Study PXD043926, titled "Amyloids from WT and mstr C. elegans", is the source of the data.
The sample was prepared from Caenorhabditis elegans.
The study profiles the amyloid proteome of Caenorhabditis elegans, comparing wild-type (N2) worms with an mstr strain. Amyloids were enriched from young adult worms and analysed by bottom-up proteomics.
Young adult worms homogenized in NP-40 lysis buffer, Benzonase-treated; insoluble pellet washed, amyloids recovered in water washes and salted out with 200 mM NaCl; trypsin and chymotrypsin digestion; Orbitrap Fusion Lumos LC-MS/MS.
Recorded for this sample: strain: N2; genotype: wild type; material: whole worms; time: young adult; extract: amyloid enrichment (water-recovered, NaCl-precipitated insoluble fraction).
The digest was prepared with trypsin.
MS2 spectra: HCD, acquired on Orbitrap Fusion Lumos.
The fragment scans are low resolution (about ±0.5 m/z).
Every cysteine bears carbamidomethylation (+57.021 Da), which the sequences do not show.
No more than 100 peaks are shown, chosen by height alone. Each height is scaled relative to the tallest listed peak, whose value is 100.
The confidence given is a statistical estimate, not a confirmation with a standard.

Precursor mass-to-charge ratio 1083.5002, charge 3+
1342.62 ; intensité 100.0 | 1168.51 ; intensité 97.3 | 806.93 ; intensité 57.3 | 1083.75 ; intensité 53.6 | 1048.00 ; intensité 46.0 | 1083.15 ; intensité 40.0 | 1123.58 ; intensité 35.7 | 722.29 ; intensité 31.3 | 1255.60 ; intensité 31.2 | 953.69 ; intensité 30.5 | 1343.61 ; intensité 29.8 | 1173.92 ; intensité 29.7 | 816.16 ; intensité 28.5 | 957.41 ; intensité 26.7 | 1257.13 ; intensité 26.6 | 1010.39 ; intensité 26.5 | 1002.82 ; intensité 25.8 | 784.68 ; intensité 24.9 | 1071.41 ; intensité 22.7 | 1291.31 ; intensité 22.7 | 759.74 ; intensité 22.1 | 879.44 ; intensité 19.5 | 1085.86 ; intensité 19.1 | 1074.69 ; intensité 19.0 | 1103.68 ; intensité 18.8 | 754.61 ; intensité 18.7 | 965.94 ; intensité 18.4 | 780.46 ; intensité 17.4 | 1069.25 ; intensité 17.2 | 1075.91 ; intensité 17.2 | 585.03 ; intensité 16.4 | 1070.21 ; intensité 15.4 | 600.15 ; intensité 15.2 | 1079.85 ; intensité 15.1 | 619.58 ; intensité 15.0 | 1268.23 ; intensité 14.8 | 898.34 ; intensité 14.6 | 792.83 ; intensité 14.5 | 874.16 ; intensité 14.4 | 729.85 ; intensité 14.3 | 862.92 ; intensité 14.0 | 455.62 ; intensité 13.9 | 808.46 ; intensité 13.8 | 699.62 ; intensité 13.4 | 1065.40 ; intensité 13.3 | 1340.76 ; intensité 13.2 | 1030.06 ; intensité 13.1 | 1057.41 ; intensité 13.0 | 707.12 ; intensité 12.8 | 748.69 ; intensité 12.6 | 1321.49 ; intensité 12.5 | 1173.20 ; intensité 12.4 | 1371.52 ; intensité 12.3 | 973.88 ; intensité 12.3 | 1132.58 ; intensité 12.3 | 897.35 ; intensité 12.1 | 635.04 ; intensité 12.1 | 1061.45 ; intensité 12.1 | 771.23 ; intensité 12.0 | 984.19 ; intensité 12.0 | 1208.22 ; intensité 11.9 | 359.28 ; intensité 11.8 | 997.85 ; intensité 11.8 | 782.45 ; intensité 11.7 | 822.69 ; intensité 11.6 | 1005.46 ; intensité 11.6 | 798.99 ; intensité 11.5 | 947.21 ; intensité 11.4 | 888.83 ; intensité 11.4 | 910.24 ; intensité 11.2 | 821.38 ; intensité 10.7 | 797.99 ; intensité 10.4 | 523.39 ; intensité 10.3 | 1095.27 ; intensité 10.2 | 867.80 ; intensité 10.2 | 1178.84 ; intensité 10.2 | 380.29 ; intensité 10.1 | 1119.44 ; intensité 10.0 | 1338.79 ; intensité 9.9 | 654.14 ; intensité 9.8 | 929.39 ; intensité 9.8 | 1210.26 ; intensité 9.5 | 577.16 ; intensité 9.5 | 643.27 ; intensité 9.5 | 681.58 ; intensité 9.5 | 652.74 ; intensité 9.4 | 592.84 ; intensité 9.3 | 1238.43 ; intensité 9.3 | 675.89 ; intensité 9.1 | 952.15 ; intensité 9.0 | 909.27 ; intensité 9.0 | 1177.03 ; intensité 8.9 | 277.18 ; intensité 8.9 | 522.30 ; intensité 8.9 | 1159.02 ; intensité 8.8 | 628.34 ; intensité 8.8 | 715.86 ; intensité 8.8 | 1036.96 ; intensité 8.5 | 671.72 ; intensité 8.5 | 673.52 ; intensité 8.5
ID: SSSRGPSYSTIN[Deamidated]GYTAYISSPSYVETESTR, probability 0.95
Mods: deamidation on N12; Chemical formula: C139H210N36O54; Precursor mass error: -0.2 ppm; Intensity explained: 29%; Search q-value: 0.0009; Protein match: Aggrecan core protein (CELE_T23E7.2, H2KZS2); Neutral mass: 3247.479 Da; Residues whose order the peaks leave open: S1-T10, N12-Y14, A16-Y17, S22-Y23, E25-R30
Annotation: 1342.62 [y12], 1168.51 [y10], 806.93 [b16-H2O++], 1123.58 [b11], 722.29 [y6], 1255.60 [y11], 953.69 [b18++], 1343.61 [y12 iso1], 1010.39 [b10], 1071.41 [y9], 780.46 [b15++], 729.85 [b14++], 897.35 [b17++], 821.38 [y7]